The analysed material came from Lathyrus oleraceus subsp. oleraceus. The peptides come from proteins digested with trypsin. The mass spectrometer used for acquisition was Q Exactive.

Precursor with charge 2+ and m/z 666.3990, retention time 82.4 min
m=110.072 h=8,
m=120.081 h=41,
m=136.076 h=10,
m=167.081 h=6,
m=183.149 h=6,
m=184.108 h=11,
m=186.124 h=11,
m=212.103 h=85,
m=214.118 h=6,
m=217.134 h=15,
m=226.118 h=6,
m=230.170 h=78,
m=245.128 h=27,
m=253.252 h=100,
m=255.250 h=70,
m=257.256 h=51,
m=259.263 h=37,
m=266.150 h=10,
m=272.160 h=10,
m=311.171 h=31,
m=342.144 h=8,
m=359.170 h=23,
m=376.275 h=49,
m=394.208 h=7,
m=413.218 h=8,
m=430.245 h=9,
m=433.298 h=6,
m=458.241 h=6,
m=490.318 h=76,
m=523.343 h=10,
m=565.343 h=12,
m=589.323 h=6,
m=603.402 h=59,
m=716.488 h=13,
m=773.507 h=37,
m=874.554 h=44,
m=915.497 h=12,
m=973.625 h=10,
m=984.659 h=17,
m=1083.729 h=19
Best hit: FPNVTGLLNK[TMT6plex], probability 0.99
Molecular formula: C59[13C]4H103N14[15N]O16; Error: +1.7 ppm; Backbone bonds with an ion: 8 of 9; Observed mass: 1330.783 Da
Fragment ions: 376.275: y1; 490.318: y2; 603.402: y3; 716.488: y4; 773.507: y5; 874.554: y6; 973.625: y7; 245.128: b2; 359.170: b3; 458.241: b4; 342.144: b3-NH3; 217.134: a2; 430.245: a4; 272.160: internal TGL; 311.171: internal PNV; 120.081: immonium F; 230.170: tag ion